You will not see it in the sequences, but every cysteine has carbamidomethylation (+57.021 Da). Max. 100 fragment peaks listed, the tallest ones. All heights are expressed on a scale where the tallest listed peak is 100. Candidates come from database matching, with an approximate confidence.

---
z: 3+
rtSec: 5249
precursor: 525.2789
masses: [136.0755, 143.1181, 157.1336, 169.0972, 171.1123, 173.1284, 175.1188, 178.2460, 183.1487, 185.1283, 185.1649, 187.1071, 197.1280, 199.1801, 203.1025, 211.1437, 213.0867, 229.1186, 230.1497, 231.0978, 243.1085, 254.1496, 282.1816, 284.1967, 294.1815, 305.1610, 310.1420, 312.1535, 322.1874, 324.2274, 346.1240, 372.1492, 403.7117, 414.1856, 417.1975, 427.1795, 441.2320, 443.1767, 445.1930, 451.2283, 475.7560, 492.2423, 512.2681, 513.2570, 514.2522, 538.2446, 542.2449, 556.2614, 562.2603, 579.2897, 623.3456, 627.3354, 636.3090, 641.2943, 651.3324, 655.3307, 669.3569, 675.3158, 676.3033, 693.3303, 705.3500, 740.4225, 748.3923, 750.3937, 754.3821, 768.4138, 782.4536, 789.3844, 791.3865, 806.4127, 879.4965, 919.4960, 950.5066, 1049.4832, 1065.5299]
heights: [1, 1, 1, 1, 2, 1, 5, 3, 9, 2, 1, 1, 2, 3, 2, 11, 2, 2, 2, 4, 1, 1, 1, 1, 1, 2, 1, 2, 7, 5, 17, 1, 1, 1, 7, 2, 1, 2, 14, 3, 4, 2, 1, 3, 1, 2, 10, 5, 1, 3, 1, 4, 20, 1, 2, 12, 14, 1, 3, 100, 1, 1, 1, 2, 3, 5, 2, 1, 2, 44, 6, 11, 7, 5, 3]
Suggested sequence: TEDVPIIIGGQEFR 99%
Mods: none | Bonds covered: 12 of 13 | Observed mass: 1572.815 Da | Order taken from the database: T1-E2
Peaks accounted for:
y1 175.12
y2 322.19
y3 451.23
y4 579.29
y5 636.31
y6 693.33
y7 806.41
y7(2+) 403.71
y8 919.50
b2 231.10
b3 346.12
b4 445.19
b5 542.24
b6 655.33
b7 768.41
y2-NH3 305.16
y4-NH3 562.26
y5-NH3(2+) 310.14
y6-H2O 675.32
y6-NH3 676.30
y7-NH3 789.38
b2-H2O 213.09
b4-H2O 427.18
a2 203.10
a4 417.20
a5 514.25
a6 627.34
a7 740.42
int IG-CO 143.12
int IG 171.11
int PI-CO 183.15
int VP 197.13
int PI 211.14
int GGQ 243.11
int IIG 284.20
int DVP 312.15
int PII 324.23
int GGQE 372.15

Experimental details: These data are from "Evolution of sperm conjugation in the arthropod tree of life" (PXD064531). Conditions of this sample: organism: Cuerna striata; material: spermatostyles (pooled from several males); extract: SDS-PAGE gel slice, in-gel tryptic digest; fraction: gel slice 3. The protease here was trypsin. Measured on Orbitrap Fusion Lumos.